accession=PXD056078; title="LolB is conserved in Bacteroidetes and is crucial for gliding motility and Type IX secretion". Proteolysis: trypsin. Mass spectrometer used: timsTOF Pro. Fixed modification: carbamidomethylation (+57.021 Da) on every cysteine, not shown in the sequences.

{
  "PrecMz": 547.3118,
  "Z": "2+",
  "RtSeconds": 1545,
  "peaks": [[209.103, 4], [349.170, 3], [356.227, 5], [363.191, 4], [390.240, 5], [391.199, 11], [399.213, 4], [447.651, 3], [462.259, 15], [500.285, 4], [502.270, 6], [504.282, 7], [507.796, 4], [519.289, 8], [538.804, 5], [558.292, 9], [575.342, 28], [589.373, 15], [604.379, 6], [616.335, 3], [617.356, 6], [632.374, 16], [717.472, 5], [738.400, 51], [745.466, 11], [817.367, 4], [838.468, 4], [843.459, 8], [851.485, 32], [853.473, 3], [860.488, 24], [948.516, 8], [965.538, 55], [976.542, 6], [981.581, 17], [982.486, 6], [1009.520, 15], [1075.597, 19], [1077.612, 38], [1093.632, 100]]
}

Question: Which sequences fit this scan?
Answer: KNLYLLDSK
Estimated probability: 0.90

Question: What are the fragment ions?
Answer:
  349.17 y_3
  356.23 b_3
  390.24 internal LYL
  391.20 internal NLY
  462.26 y_4
  502.27 b_4-NH3
  504.28 internal NLYL
  519.29 b_4
  538.80 precursor-NH3++
  575.34 y_5
  604.38 a_5
  632.37 b_5
  738.40 y_6
  745.47 b_6
  843.46 b_7-NH3
  851.49 y_7
  860.49 b_7
  948.52 y_8-NH3
  965.54 y_8